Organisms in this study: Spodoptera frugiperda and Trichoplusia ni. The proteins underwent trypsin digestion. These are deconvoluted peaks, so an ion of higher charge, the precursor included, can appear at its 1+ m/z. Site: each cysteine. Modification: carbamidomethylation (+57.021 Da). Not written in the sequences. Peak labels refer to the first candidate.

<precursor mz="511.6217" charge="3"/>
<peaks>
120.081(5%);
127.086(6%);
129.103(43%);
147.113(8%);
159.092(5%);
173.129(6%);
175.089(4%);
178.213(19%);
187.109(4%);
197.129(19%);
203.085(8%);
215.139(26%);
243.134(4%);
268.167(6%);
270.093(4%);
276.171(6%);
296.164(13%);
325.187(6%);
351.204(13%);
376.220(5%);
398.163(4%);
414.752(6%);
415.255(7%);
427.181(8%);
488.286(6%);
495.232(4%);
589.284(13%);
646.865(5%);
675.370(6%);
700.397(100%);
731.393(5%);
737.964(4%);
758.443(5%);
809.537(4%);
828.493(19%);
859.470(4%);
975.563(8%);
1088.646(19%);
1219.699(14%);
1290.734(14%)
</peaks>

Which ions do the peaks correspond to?
147.113	y1 +K
376.220	y3 +TQ
700.397	y6 +PVQ
828.493	y7 +K
414.752	y7^2
975.563	y8 +F
488.286	y8^2
1088.646	y9 +L
1219.699	y10 +M
1290.734	y11 +A
243.134	b2 +EL
129.103	y1-18
296.164	b3-18
215.139	a2
175.089	int AM-28
197.129	int PV
203.085	int AM
276.171	int FK
325.187	int PVQ
120.081	imm F

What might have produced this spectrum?
ELAMLFKPVQTQK (99%)